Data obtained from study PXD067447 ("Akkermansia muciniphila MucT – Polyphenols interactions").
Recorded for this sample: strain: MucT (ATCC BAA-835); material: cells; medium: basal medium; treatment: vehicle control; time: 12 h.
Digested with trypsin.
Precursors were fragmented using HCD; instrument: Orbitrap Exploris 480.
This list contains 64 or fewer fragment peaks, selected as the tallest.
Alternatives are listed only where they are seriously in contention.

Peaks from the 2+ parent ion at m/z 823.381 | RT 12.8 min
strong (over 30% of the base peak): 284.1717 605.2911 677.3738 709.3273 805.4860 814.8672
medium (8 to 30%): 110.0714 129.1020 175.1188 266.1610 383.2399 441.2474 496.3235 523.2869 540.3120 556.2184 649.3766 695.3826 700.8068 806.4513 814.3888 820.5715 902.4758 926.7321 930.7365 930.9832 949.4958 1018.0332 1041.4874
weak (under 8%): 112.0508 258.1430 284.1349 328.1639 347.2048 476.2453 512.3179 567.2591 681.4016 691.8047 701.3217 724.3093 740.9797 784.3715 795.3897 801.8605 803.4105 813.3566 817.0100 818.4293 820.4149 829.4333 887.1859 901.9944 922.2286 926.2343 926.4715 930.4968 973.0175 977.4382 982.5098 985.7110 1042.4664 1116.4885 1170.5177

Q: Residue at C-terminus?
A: It is arginine (R).

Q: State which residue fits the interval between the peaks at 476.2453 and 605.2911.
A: Delta = 129.0458; match: glutamate (E) (residue mass 129.0426).

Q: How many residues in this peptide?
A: 13 residues in total.

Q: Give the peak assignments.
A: {"H immonium": 110.0714, "y1": 175.1188, "y3": 347.2048, "y4": 476.2453, "y9(2+)": 567.2591, "y5": 605.2911, "b11-18(2+)": 691.8047, "b11(2+)": 700.8068, "y11(2+)": 709.3273, "prec-18(2+)": 814.3888, "prec-17(2+)": 814.8672, "b8": 1041.4874, "y9-17": 1116.4885, "b9": 1170.5177}

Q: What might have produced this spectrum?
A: LDFHRQEDEETAR
Confidence: confident, 99%
Next best: none found

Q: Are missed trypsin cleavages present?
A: Cleavage was missed after R5, for a total of 1.

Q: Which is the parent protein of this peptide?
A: DNA mismatch repair protein MutL (mutL, B2ULE2), residues 418 to 430.